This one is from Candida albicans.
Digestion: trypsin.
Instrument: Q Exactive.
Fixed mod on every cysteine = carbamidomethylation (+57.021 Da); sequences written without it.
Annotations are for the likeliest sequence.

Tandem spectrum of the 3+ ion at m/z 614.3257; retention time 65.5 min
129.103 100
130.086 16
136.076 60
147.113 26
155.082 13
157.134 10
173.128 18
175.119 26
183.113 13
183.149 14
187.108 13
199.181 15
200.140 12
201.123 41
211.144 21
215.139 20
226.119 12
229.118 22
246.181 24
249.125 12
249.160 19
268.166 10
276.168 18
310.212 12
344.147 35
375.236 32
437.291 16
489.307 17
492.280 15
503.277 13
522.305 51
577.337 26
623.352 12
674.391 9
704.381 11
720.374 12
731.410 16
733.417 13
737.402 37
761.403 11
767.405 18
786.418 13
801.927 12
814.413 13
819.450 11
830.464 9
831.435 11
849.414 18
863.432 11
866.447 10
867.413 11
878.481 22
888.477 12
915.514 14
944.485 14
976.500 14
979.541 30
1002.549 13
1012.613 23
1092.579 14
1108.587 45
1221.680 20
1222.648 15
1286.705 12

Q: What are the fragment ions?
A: 147.113: y1+; 246.181: y2+; 489.307: y4+; 878.481: y7+; 979.541: y8+; 1108.587: y9+; 1221.680: y10+; 229.118: b2+; 344.147: b3+; 129.103: y1-H2O+; 130.086: y1-NH3+; 201.123: a2+; 136.076: imm Y

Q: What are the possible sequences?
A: {"LDDLYIETFEIKDVK": "very high, 99%"}

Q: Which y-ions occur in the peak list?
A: y1, y2, y4, y7, y8, y9 and y10.

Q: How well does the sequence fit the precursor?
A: The m/z calculates to 614.3241, so the error is +2.5 ppm.

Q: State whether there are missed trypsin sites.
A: 1: after K12.